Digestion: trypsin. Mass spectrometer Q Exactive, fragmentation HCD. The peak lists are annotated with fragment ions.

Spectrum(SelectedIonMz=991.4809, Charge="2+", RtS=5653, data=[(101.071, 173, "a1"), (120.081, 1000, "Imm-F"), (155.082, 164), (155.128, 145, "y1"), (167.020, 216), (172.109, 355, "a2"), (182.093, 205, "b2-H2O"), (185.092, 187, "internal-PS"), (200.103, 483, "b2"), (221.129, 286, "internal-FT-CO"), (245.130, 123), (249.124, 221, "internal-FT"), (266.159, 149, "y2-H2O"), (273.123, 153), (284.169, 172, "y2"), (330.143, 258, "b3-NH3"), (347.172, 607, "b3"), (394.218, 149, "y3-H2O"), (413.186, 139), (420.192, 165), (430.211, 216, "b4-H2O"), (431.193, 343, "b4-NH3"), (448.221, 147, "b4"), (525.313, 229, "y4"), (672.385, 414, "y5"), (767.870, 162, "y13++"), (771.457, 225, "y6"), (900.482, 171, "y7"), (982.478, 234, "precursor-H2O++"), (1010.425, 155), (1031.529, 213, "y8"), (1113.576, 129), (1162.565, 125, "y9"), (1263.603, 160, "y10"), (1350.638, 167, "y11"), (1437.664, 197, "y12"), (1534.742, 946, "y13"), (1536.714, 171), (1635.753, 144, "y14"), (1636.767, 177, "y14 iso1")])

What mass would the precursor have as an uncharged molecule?
1980.947 Da, the result of (m/z minus 1.00728) times 2.

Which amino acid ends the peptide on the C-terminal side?
That is lysine (K).

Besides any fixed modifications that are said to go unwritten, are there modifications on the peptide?
Yes, it has a heavy SILAC label on K17.

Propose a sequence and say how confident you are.
QAFTPSSTMMEVFLQEK[+8.0142], probability 99%